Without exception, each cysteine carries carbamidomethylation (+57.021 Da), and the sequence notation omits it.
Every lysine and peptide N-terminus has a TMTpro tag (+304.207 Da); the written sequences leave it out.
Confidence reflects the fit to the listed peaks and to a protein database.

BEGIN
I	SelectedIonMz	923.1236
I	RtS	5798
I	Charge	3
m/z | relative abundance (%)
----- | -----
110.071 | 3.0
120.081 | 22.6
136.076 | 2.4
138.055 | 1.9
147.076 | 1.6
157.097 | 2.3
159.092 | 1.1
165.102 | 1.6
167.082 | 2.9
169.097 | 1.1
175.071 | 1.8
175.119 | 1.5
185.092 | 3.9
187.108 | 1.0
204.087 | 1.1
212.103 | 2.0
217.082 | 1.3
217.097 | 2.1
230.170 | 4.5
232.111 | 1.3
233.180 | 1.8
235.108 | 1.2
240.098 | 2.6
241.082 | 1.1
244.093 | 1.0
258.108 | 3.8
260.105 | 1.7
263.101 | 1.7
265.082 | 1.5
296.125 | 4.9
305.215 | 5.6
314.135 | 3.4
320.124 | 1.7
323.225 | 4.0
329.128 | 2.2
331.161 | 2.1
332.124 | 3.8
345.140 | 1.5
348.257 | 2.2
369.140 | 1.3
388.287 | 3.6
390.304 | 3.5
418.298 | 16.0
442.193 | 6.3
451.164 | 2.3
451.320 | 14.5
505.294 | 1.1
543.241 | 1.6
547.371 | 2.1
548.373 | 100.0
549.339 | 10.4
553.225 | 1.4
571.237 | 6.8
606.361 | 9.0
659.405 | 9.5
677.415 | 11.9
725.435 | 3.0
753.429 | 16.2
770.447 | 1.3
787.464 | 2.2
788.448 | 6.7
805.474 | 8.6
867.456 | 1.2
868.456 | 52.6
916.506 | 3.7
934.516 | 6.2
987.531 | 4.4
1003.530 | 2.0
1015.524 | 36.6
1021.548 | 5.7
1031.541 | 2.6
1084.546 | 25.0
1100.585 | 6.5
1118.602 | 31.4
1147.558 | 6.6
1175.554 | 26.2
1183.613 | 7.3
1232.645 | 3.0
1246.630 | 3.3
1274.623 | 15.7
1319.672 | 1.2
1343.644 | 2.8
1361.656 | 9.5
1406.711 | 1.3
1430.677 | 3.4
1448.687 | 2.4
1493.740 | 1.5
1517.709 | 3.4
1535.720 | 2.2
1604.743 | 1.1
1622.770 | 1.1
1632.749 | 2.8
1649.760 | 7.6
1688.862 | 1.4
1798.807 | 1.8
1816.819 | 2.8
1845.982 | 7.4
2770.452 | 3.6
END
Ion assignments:
451.320  y1 +K
548.373  y2 +P
677.415  y3 +E
805.474  y4 +Q
934.516  y5 +E
1021.548  y6 +S
1118.602  y7 +P
1232.645  y8 +N
1319.672  y9 +S
1406.711  y10 +S
1493.740  y11 +S
418.298  b1 +I
549.339  b2 +M
606.361  b3 +G
753.429  b4 +F
868.456  b5 +D
1015.524  b6 +F
1175.554  b7 +C
1274.623  b8 +V
1361.656  b9 +S
1448.687  b10 +S
1535.720  b11 +S
1649.760  b12 +N
659.405  y3-H2O
787.464  y4-H2O
788.448  y4-NH3
916.506  y5-H2O
1003.530  y6-H2O
1100.585  y7-H2O
1343.644  b9-H2O
1430.677  b10-H2O
1517.709  b11-H2O
1632.749  b12-NH3
1816.819  b14-NH3
390.304  a1
725.435  a4
987.531  a6
1147.558  a7
1246.630  a8
147.076  internal SS-CO
157.097  internal PS-CO
167.082  internal PS-H2O
169.097  internal VS-H2O
175.071  internal SS
185.092  internal PS
187.108  internal VS
212.103  internal NP
217.082  internal SE
232.111  internal CV-CO
235.108  internal FD-CO
240.098  internal EQ-H2O
258.108  internal EQ
260.105  internal CV
263.101  internal FD
296.125  internal PSE-H2O
314.135  internal PSE
320.124  internal GFD
345.140  internal SEQ
442.193  internal PSEQ
451.164  internal MGFD
571.237  internal PSEQE
120.081  immonium F
305.215  cleaved tag
Putative peptide: IMGFDFCVSSSNPSEQEPK - 0.99
PTMs: only the fixed ones
Theoretical neutral mass: 2766.3490 Da
Error: -0.0 ppm
Cleavages seen: 18 of 18
Measured neutral mass: 2766.349 Da
Residues the ladder does not order: none

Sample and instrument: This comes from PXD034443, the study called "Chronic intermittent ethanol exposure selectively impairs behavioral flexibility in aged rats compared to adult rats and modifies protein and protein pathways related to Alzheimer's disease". Sample origin: Rattus norvegicus. Sample details: material: hippocampus; time: young adult (8 weeks old at start); tmt mix: ethanol gavage and water gavage rats; fraction: 8. The proteins had been digested by trypsin. The peptides were measured on Q Exactive HF.